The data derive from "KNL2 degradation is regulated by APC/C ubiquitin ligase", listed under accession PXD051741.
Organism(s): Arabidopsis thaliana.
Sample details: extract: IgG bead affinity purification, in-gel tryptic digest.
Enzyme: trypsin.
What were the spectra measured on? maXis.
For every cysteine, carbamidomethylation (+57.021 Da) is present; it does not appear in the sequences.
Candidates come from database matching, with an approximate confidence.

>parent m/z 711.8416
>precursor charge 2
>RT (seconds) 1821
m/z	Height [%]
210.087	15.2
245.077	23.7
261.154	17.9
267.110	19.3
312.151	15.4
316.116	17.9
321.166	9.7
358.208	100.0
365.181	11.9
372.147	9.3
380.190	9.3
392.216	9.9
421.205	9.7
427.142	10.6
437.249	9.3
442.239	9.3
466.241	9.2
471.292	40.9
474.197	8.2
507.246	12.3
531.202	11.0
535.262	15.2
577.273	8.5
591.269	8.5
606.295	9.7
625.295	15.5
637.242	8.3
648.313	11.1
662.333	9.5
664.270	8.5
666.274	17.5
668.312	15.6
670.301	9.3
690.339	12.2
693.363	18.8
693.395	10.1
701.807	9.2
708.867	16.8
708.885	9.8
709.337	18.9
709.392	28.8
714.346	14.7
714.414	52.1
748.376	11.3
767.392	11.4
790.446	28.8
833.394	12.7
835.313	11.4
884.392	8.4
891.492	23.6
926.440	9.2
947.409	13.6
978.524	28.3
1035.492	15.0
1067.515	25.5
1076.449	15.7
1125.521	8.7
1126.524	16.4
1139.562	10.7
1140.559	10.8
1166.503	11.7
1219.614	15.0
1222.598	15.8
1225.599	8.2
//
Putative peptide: AEDESTGYVLPNK
Probability correct: 0.99
Competing matches: nothing close
Calculated mass: 1421.6674 Da; Intensity explained: 31%; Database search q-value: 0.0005; Order not fixed by the main ion series: A1-E2, G7-V9, N12-K13
Fragment matches: {"y2+": 261.15, "y3+": 358.21, "y4+": 471.29, "y7+": 790.45, "y8+": 891.49, "y9+": 978.52, "y11+": 1222.60, "b3+": 316.12, "y8-H2O++": 437.25, "b4-H2O+": 427.14, "b8-H2O+": 835.31, "int. TGYV": 421.21}